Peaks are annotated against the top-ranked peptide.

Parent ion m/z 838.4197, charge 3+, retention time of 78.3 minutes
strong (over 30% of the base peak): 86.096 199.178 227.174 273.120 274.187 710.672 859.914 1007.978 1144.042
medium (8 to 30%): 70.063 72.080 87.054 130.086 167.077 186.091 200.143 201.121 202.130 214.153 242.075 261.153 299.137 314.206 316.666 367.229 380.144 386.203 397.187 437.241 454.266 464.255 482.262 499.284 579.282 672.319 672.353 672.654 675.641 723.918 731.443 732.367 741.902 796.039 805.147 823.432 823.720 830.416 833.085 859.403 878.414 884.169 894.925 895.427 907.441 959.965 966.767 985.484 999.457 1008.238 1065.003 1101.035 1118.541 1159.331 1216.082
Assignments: 86.096: immonium L/I | 1007.978: y17 2+ | 274.187: y2 | 199.178: a2 | 227.174: b2 | 1144.042: y20 2+ | 273.120: internal SAN | 499.284: b5 | 367.229: b4-H2O | 1065.003: y18 2+ | 859.403: y14 2+ | 386.203: internal LSAN | 87.054: immonium N | 201.121: internal LS | 70.063: immonium P | 482.262: b5-NH3 | 895.427: y15 2+ iso1 | 314.206: b3 | 999.457: y17-NH3 2+ | 72.080: immonium V | 316.666: y5 2+ | 878.414: y7 | 894.925: y15 2+
Peptide call: ILSANPEAPLNIEC[Carbamidomethyl]LMDDKDVR (confidence 90%)
Modified residues: carbamidomethylation on C14; Calculated monoisotopic mass: 2512.2302 Da; Mass error: +2.8 ppm; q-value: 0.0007; Protein: Heat shock 70 kDa protein 15 (L484_026175, W9R6E1); Location: 274-295; Neutral mass: 2512.237 Da; Order not fixed by the main ion series: P6-E7, P9-L15, M16-D17, D18-D20, V21-R22

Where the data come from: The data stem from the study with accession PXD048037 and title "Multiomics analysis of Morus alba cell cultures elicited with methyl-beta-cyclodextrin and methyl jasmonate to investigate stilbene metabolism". The sample is from Morus alba. Conditions of this sample: material: suspension culture cells; extract: total protein, phenol extraction, tryptic digest. Proteins were cut into peptides with trypsin. The spectra come from 6550 iFunnel Q-TOF LC/MS, and fragmentation was by CID.